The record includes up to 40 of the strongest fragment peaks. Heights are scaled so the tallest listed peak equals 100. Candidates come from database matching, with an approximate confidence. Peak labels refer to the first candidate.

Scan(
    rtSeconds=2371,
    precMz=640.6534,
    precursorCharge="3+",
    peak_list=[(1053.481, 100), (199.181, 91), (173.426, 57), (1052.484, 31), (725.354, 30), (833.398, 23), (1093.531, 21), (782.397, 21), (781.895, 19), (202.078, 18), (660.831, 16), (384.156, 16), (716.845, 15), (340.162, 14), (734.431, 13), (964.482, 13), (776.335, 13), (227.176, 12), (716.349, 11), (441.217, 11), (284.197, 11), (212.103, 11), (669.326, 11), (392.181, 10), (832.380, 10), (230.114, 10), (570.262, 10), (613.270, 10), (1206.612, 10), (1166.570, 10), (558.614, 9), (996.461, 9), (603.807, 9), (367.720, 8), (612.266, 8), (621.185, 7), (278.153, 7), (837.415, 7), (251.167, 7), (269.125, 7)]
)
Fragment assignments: 212.103 b3-H2O | 230.114 b3 | 340.162 b4-H2O | 367.720 y6(2+) | 603.807 y10(2+) | 660.831 y11(2+) | 716.349 y12-H2O(2+) | 716.845 y12-NH3(2+) | 725.354 y12(2+) | 734.431 y6 | 781.895 y13(2+) | 782.397 y13(2+) iso1 | 837.415 y14-NH3(2+) | 964.482 y8 | 1053.481 b10-H2O | 1093.531 y9 | 1206.612 y10
Likeliest peptide: AGTQIENIEDDFRNGLK
Confidence in the match: confident
Modified residues: none | Molecular formula: C81H130N24O30 | Calculated monoisotopic mass: 1918.9385 Da | Mass error: -0.1 ppm | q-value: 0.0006 | Neutral mass: 1918.938 Da | Stretches of unproven order: A1-T3, F12-K17
Likely also present: LIGYYVEYMK (2+), giving 227.176 b2 | 278.153 y2 | 284.197 b3 | 441.217 y3 | 570.262 y4 | 669.326 y5

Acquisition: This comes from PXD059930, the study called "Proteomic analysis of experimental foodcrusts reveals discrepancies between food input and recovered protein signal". Proteins were proteolysed with trypsin. The peptide ions were fragmented by HCD; the mass spectrometer was Orbitrap Fusion.